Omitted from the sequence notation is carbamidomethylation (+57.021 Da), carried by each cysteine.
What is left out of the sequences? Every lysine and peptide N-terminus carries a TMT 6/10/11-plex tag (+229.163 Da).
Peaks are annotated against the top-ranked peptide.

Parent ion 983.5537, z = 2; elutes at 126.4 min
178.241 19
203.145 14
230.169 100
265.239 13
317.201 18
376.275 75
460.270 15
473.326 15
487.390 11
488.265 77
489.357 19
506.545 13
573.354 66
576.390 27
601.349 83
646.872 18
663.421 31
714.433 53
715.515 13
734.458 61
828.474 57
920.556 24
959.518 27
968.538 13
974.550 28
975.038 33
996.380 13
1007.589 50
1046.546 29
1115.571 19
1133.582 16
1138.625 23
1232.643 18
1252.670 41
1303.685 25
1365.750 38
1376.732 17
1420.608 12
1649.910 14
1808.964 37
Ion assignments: 376.275 = y1 +K; 489.357 = y2 +L; 576.390 = y3 +S; 663.421 = y4 +S; 734.458 = y5 +A; 920.556 = y7 +SV; 1007.589 = y8 +S; 1138.625 = y9 +M; 1252.670 = y10 +N; 1365.750 = y11 +I; 1649.910 = y14 +GNI; 317.201 = b1 +S; 488.265 = b3 +GN; 601.349 = b4 +I; 714.433 = b5 +I; 828.474 = b6 +N; 959.518 = b7 +M; 1046.546 = b8 +S; 1133.582 = b9 +S; 1232.643 = b10 +V; 1303.685 = b11 +A; 1115.571 = b9-H2O; 460.270 = a3; 573.354 = a4; 974.550 = parent-H2O^2+; 975.038 = parent-NH3^2+; 230.169 = tag ion
Sequences that fit:
- SGNIINMSSVASSLK (0.99)
Mods: only the fixed ones | Monoisotopic mass: 1965.0971 Da | Explained intensity: 84% | Bonds covered: 13 of 14 | Source protein: Dehydrogenase/reductase SDR family member 6 (BDH2, A0ABI8A0G2) | Residues: 126-140 | Organism: Felis catus | Observed mass: 1965.093 Da

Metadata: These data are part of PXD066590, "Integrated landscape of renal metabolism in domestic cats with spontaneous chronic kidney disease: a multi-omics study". Organism(s): Felis catus. Sample details: material: kidney cortex. Proteolysis was carried out with trypsin. The mass spectrometer used for acquisition was Orbitrap Fusion Lumos.